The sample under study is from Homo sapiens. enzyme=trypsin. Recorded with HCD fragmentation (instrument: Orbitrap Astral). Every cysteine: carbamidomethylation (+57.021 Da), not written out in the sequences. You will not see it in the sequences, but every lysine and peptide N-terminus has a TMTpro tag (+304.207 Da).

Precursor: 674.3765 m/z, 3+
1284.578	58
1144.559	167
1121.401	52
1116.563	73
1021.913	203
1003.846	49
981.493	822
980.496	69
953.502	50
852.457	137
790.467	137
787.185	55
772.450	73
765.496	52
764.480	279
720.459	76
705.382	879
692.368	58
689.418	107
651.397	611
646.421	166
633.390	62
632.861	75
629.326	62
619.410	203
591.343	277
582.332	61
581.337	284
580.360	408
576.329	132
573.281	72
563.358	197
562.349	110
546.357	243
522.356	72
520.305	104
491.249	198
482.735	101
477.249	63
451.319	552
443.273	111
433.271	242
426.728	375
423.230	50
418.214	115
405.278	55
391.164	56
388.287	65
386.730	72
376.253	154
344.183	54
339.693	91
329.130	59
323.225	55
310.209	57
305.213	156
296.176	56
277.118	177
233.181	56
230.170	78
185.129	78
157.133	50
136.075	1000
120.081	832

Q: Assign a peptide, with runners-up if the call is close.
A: ASGANFEYIIAEK
Match probability: 0.99
Other possibilities: n/a

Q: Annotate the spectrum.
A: y1 = 451.319; y2 = 580.360; y3 = 651.397; y4 = 764.480; b1 = 376.253; b3 = 520.305; b4 = 591.343; b5 = 705.382; b6 = 852.457; b7 = 981.493; b8 = 1144.559; y2-H2O = 562.349; y3-H2O = 633.390; y7-H2O^2 = 576.329; a7 = 953.502; a8 = 1116.563; int(IA-CO) = 157.133; int(IA) = 185.129; int(FE) = 277.118; int(NFE) = 391.164; Imm-F = 120.081; Imm-Y = 136.075; tag ion = 305.213